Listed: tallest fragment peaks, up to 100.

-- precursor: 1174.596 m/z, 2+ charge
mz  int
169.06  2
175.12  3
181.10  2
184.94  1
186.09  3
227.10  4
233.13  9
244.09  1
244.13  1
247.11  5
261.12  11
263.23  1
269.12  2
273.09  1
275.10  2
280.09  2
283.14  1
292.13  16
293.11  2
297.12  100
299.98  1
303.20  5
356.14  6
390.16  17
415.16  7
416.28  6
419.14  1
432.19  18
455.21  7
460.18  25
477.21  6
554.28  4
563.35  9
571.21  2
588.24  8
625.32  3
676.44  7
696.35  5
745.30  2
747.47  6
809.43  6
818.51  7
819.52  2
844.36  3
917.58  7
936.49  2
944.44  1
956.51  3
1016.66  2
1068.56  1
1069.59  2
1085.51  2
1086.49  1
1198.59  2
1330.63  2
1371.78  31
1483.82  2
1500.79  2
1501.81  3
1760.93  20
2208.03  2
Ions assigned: b2 = 169.06 | internal-GQ = 186.09 | internal-EP = 227.10 | internal-PY-CO = 233.13 | internal-PY = 261.12 | a3 = 269.12 | internal-YE-H2O = 275.10 | b3-NH3 = 280.09 | internal-QY = 292.13 | internal-YE = 293.11 | b3 = 297.12 | y3 = 303.20 | internal-EPE = 356.14 | internal-PYE = 390.16 | y4 = 416.28 | a4 = 432.19 | internal-PEEV = 455.21 | b4 = 460.18 | internal-GQYQ = 477.21 | internal-PEEVV = 554.28 | y5 = 563.35 | b5-NH3 = 571.21 | b5 = 588.24 | internal-PEEVVA = 625.32 | y6 = 676.44 | internal-PYEPEE = 745.30 | y7 = 747.47 | y8 = 818.51 | y9 = 917.58 | y17-NH3^2 = 936.49 | y13 = 1371.78 | y16 = 1760.93
Best hit: (pyro)-QGQYQPYEPEEVVAALFIGVK (high, 99%)
Mods: cyclisation to pyroglutamate on the N-terminus
Calculated mass: 2347.1736 Da
Bond coverage: 12 of 20
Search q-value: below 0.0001
Stretches of unproven order: Q1-G2, P6-E8, P9-V12, G19-K21

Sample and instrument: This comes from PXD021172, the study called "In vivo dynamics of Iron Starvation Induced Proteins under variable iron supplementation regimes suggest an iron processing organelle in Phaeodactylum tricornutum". Source organism: Phaeodactylum tricornutum. Experimental condition: material: cells. Digestion protease: trypsin. The spectra were recorded on Q Exactive Plus.